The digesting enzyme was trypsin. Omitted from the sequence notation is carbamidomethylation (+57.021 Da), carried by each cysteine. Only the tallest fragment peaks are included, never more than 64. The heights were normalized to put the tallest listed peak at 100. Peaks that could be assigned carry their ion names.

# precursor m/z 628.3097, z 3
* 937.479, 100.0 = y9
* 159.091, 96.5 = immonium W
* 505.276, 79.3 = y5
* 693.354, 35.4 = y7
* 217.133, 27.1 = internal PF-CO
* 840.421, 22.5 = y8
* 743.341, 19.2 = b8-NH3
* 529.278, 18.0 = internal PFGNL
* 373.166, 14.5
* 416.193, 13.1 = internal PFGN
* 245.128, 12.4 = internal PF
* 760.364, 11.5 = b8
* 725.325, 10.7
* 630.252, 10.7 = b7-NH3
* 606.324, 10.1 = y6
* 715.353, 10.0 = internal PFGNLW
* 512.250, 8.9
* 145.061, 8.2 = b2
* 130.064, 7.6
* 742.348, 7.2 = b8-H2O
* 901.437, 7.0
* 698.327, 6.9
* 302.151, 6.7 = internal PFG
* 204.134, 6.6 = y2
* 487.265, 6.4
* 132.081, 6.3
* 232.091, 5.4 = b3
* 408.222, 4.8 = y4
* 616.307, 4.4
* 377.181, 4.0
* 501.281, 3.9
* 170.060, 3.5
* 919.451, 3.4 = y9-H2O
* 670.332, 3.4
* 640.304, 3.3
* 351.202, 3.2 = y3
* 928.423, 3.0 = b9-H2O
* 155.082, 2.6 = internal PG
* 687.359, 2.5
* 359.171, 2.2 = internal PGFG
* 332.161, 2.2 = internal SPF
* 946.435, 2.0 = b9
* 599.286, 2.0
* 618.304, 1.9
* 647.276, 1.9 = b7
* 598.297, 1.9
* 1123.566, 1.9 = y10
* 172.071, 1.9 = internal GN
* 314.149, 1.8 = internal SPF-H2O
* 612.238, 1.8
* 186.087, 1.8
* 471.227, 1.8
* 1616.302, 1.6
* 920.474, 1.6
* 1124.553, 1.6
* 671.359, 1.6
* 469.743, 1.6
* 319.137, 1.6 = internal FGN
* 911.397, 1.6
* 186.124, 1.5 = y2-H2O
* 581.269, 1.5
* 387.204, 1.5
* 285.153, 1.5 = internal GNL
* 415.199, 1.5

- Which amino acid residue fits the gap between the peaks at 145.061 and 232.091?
  The step is 87.030; serine (S) has residue mass 87.032 and matches it.

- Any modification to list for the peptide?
  No, nothing to report.

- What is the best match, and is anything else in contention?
  #1 SGSPFGNLWPFSTPGFGK (0.99)

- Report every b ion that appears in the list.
  b2, b3, b7, b8 and b9.